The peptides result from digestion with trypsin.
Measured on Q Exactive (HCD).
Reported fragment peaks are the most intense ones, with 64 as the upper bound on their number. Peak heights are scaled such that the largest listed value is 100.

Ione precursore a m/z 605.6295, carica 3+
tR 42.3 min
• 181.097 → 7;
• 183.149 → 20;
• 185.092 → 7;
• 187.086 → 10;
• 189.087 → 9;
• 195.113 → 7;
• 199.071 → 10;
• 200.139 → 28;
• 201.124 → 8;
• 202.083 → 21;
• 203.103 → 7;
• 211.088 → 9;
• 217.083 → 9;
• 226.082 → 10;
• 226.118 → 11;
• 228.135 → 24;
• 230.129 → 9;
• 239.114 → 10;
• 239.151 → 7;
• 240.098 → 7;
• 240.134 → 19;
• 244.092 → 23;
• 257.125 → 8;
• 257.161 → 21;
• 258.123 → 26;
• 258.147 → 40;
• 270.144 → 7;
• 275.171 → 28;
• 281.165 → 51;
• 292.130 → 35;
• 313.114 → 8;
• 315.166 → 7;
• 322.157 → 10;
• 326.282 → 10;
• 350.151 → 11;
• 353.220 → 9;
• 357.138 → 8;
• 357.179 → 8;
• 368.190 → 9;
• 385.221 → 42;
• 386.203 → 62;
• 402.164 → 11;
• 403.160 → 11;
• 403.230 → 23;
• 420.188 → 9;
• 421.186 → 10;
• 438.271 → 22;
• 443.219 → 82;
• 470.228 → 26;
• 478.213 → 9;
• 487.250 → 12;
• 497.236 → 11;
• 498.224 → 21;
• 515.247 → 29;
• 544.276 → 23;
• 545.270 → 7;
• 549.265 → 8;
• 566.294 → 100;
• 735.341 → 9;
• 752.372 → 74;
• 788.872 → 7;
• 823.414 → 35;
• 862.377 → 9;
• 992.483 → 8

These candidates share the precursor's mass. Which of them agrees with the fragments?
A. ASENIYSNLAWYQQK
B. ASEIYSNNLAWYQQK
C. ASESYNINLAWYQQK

Result: A, ASENIYSNLAWYQQK. How many b and y ions does each candidate match? 8 for A, 6 for B and 6 for C.

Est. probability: 99%
Annotated peaks:
257.16 y2-H2O
258.15 y2-NH3
275.17 y2
315.17 internal SNL
357.18 internal ENI
385.22 y3-H2O
386.20 y3-NH3
402.16 b4
403.23 y3
420.19 internal YQQ
421.19 internal AWY
478.21 internal WYQ
487.25 a5
497.24 b5-H2O
498.22 b5-NH3
515.25 b5
549.27 y4-NH3
566.29 y4
735.34 y5-NH3
752.37 y5
823.41 y6
992.48 b9